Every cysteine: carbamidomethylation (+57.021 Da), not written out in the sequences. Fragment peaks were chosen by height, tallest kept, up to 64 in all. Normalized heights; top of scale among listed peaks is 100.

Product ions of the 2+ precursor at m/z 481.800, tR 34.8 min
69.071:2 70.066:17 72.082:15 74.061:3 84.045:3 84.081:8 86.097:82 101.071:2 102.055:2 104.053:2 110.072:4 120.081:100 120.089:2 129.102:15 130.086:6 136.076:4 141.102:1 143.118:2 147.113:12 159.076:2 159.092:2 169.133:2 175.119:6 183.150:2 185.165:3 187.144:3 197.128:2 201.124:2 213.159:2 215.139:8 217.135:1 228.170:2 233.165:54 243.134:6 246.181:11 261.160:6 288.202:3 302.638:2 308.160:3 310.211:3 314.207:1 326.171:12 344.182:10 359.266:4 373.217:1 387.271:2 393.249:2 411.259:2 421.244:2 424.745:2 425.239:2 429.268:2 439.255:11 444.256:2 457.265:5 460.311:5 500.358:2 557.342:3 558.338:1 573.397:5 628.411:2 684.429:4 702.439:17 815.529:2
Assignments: y(1)+ +K 147.11, y(2)+ +V 246.18, y(3)+ +I 359.27, y(4)+ +T 460.31, y(5)+ +L 573.40, y(6)+ +E 702.44, y(7)+ +I 815.53, b(2)+ +FI 261.16, y(1)-H2O+ 129.10, y(1)-NH3+ 130.09, y(2)-H2O+ 228.17, y(6)-H2O+ 684.43, a(2)+ 233.17, internal IV-CO 185.17, internal LT-CO 187.14, internal LT-H2O 197.13, internal IV 213.16, internal LT 215.14, internal IE 243.13, internal TIV 314.21, internal ELT-H2O 326.17, internal ELT 344.18, internal IELT 457.27, imm. V 72.08, imm. T 74.06, imm. E-H2O 84.05, imm. K-NH3 84.08, imm. L/I 86.10, imm. E 102.06, imm. F 120.08
Candidate: FIELTIVK
Probability: 99%
Chemical formula: C47H79N9O12
Calculated mass: 961.5848 Da
Species: Echinococcus multilocularis
Observed mass: 961.585 Da

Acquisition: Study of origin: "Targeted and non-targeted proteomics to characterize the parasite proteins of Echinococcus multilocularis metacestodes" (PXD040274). Species sampled: Echinococcus multilocularis. Experimental condition: material: metacestode vesicle tissue; method: nanoLC C18, Q Exactive, data-dependent label-free. Protease: trypsin. Dissociation method: HCD.